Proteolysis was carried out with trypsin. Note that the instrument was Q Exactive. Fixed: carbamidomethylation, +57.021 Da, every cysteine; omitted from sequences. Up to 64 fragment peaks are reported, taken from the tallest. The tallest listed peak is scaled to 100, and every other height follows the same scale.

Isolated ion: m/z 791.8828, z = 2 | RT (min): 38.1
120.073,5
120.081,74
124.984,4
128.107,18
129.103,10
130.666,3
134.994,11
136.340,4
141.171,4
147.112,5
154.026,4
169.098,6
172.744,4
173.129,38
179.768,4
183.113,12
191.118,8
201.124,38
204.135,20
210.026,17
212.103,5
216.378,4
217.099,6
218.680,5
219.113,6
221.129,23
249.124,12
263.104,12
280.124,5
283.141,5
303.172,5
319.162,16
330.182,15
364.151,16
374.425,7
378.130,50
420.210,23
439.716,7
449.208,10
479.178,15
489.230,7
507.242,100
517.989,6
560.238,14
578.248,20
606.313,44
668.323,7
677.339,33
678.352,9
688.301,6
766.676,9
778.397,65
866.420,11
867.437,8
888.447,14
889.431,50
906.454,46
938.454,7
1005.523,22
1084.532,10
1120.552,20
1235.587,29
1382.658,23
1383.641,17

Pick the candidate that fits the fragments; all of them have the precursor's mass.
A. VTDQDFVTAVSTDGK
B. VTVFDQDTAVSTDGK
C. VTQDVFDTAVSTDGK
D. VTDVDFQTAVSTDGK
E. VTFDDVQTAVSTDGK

E - VTFDDVQTAVSTDGK. b and y ions with a match: 10 for A, 10 for B, 10 for C, 11 for D and 14 for E.

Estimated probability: 0.99
Identified fragments: {"120.081": "F immonium", "129.103": "y1-H2O", "147.112": "y1", "173.129": "a2", "183.113": "b2-H2O", "201.124": "b2", "204.135": "y2", "221.129": "internal-TF-CO", "249.124": "internal-TF", "263.104": "internal-FD", "319.162": "y3", "330.182": "b3-H2O", "364.151": "internal-TFD", "378.130": "internal-FDD", "420.210": "y4", "479.178": "internal-TFDD", "489.230": "y5-H2O", "507.242": "y5", "560.238": "b5-H2O", "578.248": "b5", "606.313": "y6", "778.397": "y8", "888.447": "y9-H2O", "889.431": "y9-NH3", "906.454": "y9", "1005.523": "y10", "1120.552": "y11", "1235.587": "y12", "1382.658": "y13"}